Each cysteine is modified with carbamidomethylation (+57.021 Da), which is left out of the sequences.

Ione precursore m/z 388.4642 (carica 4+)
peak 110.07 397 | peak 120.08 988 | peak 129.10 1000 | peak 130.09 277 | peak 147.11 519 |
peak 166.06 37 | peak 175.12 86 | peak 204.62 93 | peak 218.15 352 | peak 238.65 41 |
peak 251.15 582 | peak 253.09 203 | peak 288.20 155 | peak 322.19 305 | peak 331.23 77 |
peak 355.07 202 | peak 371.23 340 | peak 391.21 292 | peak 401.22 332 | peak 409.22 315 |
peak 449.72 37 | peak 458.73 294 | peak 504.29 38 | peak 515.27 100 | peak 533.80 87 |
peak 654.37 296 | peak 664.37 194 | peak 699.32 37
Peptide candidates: {"LHASIIDHGFEIAK": "firm, 99%"}
Chemical formula: C71H111N19O20
Theoretical neutral mass: 1549.8253 Da
Precursor mass error: +1.6 ppm
Explained intensity: 82%
Bond coverage: 10 of 13
Source protein: Universal stress protein family (PP_2187, Q88KV2)
Protein's organism: Pseudomonas putida
Peak labels: 110.07 [imm H]; 120.08 [imm F]; 129.10 [y1-H2O]; 130.09 [y1-NH3]; 147.11 [y1]; 218.15 [y2]; 251.15 [b2]; 253.09 [int(DH)]; 322.19 [b3]; 331.23 [y3]; 391.21 [b4-H2O]; 401.22 [y7(2+)]; 409.22 [b4]; 449.72 [y8-H2O(2+)]; 458.73 [y8(2+)]; 504.29 [b5-H2O]; 515.27 [y9(2+)]; 664.37 [y6]

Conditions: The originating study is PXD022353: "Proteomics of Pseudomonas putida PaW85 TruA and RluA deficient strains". The sample comes from Pseudomonas putida KT2440. Conditions of this sample: strain: PaW85 (KT2440 isogenic); material: whole cells; genotype: rluA deletion; medium: M9 glucose + casamino acids; time: mid-log phase. Proteolysis: trypsin. Instrument used: LTQ Orbitrap XL.